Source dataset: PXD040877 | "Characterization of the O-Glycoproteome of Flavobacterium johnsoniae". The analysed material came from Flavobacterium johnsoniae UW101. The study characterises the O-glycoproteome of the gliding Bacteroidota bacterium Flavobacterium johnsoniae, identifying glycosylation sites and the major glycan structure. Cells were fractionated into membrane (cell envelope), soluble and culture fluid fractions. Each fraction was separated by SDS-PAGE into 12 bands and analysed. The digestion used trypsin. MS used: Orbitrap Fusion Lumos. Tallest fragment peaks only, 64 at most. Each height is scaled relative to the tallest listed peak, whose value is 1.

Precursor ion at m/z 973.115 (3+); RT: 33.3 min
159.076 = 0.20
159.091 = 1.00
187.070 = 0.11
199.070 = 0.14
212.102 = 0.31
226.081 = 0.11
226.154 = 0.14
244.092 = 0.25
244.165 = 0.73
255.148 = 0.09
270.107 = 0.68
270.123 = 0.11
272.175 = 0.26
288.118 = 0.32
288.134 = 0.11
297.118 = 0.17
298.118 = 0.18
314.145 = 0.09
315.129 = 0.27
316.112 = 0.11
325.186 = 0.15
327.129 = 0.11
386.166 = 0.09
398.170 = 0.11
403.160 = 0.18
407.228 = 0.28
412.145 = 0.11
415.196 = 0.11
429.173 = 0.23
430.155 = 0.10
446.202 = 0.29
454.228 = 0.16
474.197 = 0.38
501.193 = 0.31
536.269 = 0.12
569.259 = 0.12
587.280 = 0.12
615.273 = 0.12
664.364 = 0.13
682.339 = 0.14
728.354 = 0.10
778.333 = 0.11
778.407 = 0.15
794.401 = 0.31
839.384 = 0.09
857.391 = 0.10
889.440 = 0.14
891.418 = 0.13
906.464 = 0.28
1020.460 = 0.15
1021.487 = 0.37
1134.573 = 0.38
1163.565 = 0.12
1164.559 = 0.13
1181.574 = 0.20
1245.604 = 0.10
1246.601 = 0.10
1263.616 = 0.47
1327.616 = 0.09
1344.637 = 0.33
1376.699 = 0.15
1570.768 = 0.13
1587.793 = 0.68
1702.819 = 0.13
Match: ASEWIDAENAQDPNIELDQNKEYPK, 99%
Mods: none | Chemical formula: C126H189N33O47 | Matched intensity: 76% | Bonds covered: 16 of 24 | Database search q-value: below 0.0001 | Species: Flavobacterium johnsoniae | Observed mass: 2916.323 Da
Ion assignments:
* 159.091 = imm(W)
* 244.165 = y_2
* 270.107 = b_3-H2O
* 1587.793 = y_13
* 1263.616 = y_10
* 474.197 = b_4
* 1134.573 = y_9
* 1021.487 = y_8
* 288.118 = b_3
* 212.102 = int. PN
* 794.401 = y_13^2+
* 446.202 = a_4
* 407.228 = y_3
* 906.464 = y_7
* 315.129 = int. AEN
* 244.092 = int. EN
* 429.173 = int. NAQD
* 159.076 = b_2
* 403.160 = int. SEW
* 297.118 = int. AEN-H2O
* 454.228 = int. PNIE
* 325.186 = int. PNI
* 1376.699 = y_11
* 778.407 = y_6
* 682.339 = int. PNIELD
* 226.154 = y_2-H2O
* 889.440 = y_7-NH3
* 1570.768 = y_13-NH3
* 664.364 = y_5
* 1702.819 = y_14
* 536.269 = y_4
* 587.280 = b_5
* 415.196 = int. WID
* 327.129 = int. DPN
* 316.112 = int. DAE
* 187.070 = int. DA
* 226.081 = int. EN-H2O
* 430.155 = int. DAEN
* 1246.601 = y_10-NH3
* 1245.604 = y_10-H2O
* 386.166 = int. AENA
* 314.145 = int. NAQ